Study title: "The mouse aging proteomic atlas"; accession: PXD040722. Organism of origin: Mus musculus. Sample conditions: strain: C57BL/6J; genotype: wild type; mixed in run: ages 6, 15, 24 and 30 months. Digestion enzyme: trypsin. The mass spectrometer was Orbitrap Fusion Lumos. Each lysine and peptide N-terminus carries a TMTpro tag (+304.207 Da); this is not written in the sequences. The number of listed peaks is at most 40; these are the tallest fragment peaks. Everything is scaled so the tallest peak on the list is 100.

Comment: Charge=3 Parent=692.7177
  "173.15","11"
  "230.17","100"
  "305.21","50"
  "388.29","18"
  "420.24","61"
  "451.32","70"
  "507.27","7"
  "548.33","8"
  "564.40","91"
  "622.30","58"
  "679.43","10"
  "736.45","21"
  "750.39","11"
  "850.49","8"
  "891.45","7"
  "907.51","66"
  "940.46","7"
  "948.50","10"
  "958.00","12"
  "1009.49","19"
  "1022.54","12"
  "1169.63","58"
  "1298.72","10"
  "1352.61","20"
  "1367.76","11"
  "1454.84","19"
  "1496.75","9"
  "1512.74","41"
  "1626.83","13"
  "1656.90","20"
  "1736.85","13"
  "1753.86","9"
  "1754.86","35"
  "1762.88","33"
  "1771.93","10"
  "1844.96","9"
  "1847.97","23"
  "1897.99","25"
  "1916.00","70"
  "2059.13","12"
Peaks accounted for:
451.32	y1 +K
564.40	y2 +L
679.43	y3 +D
736.45	y4 +G
850.49	y5 +N
907.51	y6 +G
1022.54	y7 +D
1454.84	y8 +K
1656.90	y10 +SD
420.24	b1 +D
507.27	b2 +S
622.30	b3 +D
1169.63	b5 +KD
1512.74	b9
548.33	int(DK)
750.39	int(SDKD)
305.21	tag ion
Putative peptide: DSDKDGNGDLK (very high, 99%)
Elemental formula: C69[13C]21H149N17[15N]6O31; Calculated mass: 2075.1316 Da; Mass error: -0.2 ppm; Cleavages seen: 10 of 10; Organism: Mus musculus; Stretches of unproven order: none